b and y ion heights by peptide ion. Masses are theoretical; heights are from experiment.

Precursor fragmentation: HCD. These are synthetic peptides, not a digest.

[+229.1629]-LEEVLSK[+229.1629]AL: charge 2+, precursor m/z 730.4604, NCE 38
343.254		77 b1
472.297		68 b2
560.397		30 y3
601.339		100 b3
629.395		92 b7^2+
647.429		66 y4
664.913		67 b8^2+
700.408		87 b4
760.513		58 y5
813.492		56 b5
859.581		34 y6
900.524		26 b6
988.624		28 y7
1117.667		36 y8

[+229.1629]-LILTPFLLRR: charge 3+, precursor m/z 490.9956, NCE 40
175.119		68 y1
222.656		3 y3^2+
279.198		7 y4^2+
331.220		5 y2
343.254		50 b1
352.732		2 y5^2+
401.258		55 y6^2+
444.304		14 y3
451.782		11 y7^2+
456.338		100 b2
508.324		7 y8^2+
557.388		14 y4
564.866		18 y9^2+
569.422		73 b3
648.934		13 b9^2+
670.470		46 b4
704.457		8 y5
801.509		20 y6
902.557		5 y7
914.591		6 b6
1015.641		2 y8
1027.675		2 b7
1140.759		1 b8

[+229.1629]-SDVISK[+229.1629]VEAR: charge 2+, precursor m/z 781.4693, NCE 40
175.119		57 y1
246.156		80 y2
317.202		15 b1
375.199		7 y3
432.229		100 b2
474.267		6 y4
516.324		3 y7^2+
531.298		32 b3
544.839		13 b6^2+
565.858		23 y8^2+
594.374		26 b7^2+
644.382		25 b4
658.895		23 b8^2+
694.414		15 b9^2+
731.414		13 b5
831.525		7 y5
918.557		16 y6
1031.641		24 y7
1088.672		14 b6
1130.709		43 y8
1187.740		7 b7
1245.736		12 y9
1316.783		16 b8
1387.820		25 b9

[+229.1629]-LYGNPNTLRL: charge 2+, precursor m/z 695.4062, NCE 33
343.254		100 b1
506.318		38 b2
563.339		12 b3
629.859		75 b9^2+
677.382		88 b4
713.430		38 y6
884.495		25 y8
888.478		12 b6
989.525		12 b7
1047.558		62 y9

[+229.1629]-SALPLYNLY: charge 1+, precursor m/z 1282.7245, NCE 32
295.165		1 y2
317.202		7 b1
388.239		44 b2
501.323		100 b3
598.376		12 b4
711.460		36 b5
782.408		11 y6
874.524		20 b6
895.492		2 y7
988.567		28 b7
1101.651		11 b8

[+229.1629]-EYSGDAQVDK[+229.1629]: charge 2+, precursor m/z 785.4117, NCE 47
359.213		100 b1
376.276		85 y1
491.303		19 y2
522.276		26 b2
590.371		12 y3
609.308		13 b3
666.330		7 b4
718.430		3 y4
781.357		67 b5
789.467		8 y5
852.394		13 b6
980.452		11 b7
1048.547		1 y8
1194.548		2 b9

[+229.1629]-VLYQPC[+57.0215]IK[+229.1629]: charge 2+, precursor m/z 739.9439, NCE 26
329.239		44 b1
376.276		20 y1
442.323		30 b2
489.360		3 y2
605.386		30 b3
733.445		82 b4
746.443		100 y4
874.502		21 y5
990.528		2 b6
1037.565		31 y6
1103.612		11 b7
1150.649		36 y7

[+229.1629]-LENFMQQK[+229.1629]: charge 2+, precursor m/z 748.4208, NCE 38
343.254		90 b1
376.276		100 y1
472.297		95 b2
504.334		69 y2
586.340		85 b3
632.393		61 y3
733.408		87 b4
763.433		49 y4
864.449		55 b5
910.502		28 y5
992.507		49 b6
1024.545		34 y6
1120.566		22 b7
1153.587		39 y7

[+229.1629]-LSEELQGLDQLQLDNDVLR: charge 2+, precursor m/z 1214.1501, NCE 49
175.119		94 y1
288.203		15 y2
343.254		70 b1
387.271		72 y3
430.286		46 b2
502.298		7 y4
559.329		70 b3
616.341		42 y5
688.371		100 b4
731.368		5 y6
801.456		29 b5
844.452		4 y7
929.514		20 b6
986.536		19 b7
1099.620		3 b8
1213.654		7 y10
1214.647		11 b9

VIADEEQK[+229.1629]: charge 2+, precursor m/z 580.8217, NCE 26
213.160		73 b2
284.197		8 b3
376.276		50 y1
399.224		8 b4
474.745		39 y6^2+
504.334		66 y2
528.266		11 b5
531.287		11 y7^2+
633.377		39 y3
762.419		31 y4
785.368		11 b7
877.446		50 y5
948.484		100 y6

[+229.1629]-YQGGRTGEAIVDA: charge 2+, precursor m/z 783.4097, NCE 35
205.082		17 y2
304.150		5 y3
393.234		27 b1
446.746		3 b6^2+
475.256		3 b7^2+
521.292		13 b2
539.778		52 b8^2+
575.296		49 b9^2+
578.314		5 b3
631.838		51 b10^2+
635.335		4 b4
681.372		29 b11^2+
738.886		100 b12^2+
988.506		1 y10
1045.527		7 y11
1078.548		7 b8
1149.585		8 b9
1173.586		10 y12
1262.669		5 b10